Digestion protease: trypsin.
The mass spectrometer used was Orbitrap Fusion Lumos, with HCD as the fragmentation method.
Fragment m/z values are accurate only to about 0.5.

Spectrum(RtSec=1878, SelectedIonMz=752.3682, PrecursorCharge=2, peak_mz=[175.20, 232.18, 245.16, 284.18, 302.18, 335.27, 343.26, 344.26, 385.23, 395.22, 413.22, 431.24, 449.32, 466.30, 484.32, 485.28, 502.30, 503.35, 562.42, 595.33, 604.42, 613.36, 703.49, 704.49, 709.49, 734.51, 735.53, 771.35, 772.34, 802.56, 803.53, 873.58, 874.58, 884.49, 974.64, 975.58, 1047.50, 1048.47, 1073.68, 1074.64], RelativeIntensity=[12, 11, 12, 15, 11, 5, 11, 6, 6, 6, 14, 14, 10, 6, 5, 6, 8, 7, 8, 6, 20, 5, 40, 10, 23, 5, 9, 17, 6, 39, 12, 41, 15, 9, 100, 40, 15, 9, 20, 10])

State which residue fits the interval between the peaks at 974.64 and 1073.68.
The gap comes to 99.04. The residue that fits is valine (V), residue mass 99.07.

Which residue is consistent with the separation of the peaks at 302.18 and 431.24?
The spacing of 129.06 matches glutamate (E), whose residue mass is 129.04.

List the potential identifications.
EGDEVTAVVTNVDR
Conf.: secure, 99%

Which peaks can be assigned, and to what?
- 175.20: y1
- 284.18: b3-H2O
- 302.18: b3
- 413.22: b4-H2O
- 431.24: b4
- 485.28: y4-H2O
- 502.30: a5
- 503.35: y4
- 604.42: y5
- 613.36: b6-H2O
- 703.49: y6
- 704.49: y6 isotope
- 802.56: y7
- 803.53: y7 isotope
- 873.58: y8
- 874.58: y8 isotope
- 974.64: y9
- 975.58: y9 isotope
- 1073.68: y10
- 1074.64: y10 isotope

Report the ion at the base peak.
The peak at m/z 974.64 is the ion y9, which here means the last 9 residues (TAVVTNVDR), charge 1+.